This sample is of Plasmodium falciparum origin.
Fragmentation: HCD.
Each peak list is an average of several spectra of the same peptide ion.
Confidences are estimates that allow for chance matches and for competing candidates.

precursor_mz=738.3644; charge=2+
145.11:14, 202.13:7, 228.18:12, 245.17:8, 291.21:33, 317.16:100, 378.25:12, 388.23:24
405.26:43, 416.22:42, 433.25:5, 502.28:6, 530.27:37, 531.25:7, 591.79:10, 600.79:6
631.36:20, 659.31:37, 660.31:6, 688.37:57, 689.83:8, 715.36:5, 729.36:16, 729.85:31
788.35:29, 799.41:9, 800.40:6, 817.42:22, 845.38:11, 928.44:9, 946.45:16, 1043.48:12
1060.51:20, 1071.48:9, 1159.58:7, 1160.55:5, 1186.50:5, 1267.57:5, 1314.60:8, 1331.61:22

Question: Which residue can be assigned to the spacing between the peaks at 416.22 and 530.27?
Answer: The two peaks differ by 114.05; this matches asparagine (N), residue mass 114.04.

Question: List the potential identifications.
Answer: (itraq4)-GDVNEEGPENK(itraq4) (prob. 99%)

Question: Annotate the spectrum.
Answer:
ion	m/z
y1+ +K(itraq4)	291.21
y2+ +N	405.26
y5+ +GPE	688.37
y6+ +E	817.42
y7+ +E	946.45
y8+ +N	1060.51
y9+ +V	1159.58
b1+ +(itraq4)-G	202.13
b2+ +D	317.16
b3+ +V	416.22
b4+ +N	530.27
b5+ +E	659.31
b6+ +E	788.35
b7+ +G	845.38
b9+ +PE	1071.48
y6-H2O+	799.41
y7-H2O+	928.44
y8-NH3+	1043.48
a3+	388.23
a4+	502.28
prec-H2O++	729.36
prec-NH3++	729.85
intact tag	145.11
b5+ M+1	660.31
y6-H2O+ M+1	800.40

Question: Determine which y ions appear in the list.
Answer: y1, y2, y5, y6, y7, y8 and y9.

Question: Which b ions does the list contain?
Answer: b1, b2, b3, b4, b5, b6, b7 and b9.

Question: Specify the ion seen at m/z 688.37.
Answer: m/z 688.37 is y5+: the last 5 residues (GPENK), charge 1+.